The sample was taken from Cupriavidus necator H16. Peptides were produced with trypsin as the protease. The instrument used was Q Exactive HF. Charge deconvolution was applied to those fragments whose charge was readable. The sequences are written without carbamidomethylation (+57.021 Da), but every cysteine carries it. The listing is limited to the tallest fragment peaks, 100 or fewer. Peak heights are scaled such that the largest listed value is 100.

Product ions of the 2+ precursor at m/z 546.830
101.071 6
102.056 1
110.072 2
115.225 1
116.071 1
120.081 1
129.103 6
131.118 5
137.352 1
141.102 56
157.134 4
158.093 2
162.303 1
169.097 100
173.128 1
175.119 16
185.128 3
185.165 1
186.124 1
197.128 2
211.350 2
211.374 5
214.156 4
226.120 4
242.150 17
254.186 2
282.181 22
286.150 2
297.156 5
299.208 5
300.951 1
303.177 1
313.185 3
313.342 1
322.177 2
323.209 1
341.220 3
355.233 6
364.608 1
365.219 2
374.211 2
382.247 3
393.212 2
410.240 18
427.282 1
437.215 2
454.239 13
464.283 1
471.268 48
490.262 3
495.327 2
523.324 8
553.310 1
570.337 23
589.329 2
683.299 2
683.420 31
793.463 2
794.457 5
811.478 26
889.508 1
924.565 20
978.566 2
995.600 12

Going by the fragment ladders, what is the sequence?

Since the precursor at m/z 546.830 has charge 2+, its neutral mass is 1091.645 Da.

With water plus a proton (19.018) as the starting point, the y ladder from the C-terminus reads:
y1 175.119: +156.101 = R
y2 303.177: +128.058 = Q
y3 374.211: +71.034 = A
y4 471.268: +97.057 = P
y5 570.337: +99.069 = V
y6 683.420: +113.083 = L/I
y7 811.478: +128.058 = Q
y8 924.565: +113.087 = L/I
y9 995.600: +71.035 = A
Gap between the last y ion and the whole peptide (MH+): 97.05 = P

b ions in order from the N-terminus, measured from a proton (1.007):
b2 169.097: +168.090 = tentatively A + P, order unknown
b3 282.181: +113.084 = L/I
b4 410.240: +128.059 = Q
b5 523.324: +113.084 = L/I

Calculated mass 1091.645 Da; matched peptide PALQLVPAQR. The ladders do not distinguish L from I.

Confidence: 0.99
Annotated peaks: b2 at 169.10, a2 at 141.10, y4 at 471.27, y6 at 683.42, y7 at 811.48, y5 at 570.34, b3 at 282.18, y8 at 924.57, b4 at 410.24, int LQ at 242.15, y1 at 175.12, y4-NH3 at 454.24, y9 at 995.60, b5 at 523.32, imm Q at 101.07, int LQL at 355.23, y7-NH3 at 794.46, int PAQ at 297.16, int AL-CO at 157.13, int LQ-CO at 214.16, int ALQ at 313.19, a4 at 382.25, int QLV at 341.22, int AL at 185.13, a5 at 495.33, b4-NH3 at 393.21, y3 at 374.21, y2-NH3 at 286.15, y1-NH3 at 158.09, a3 at 254.19, int VP at 197.13, y9-NH3 at 978.57, y5-NH3 at 553.31, y2 at 303.18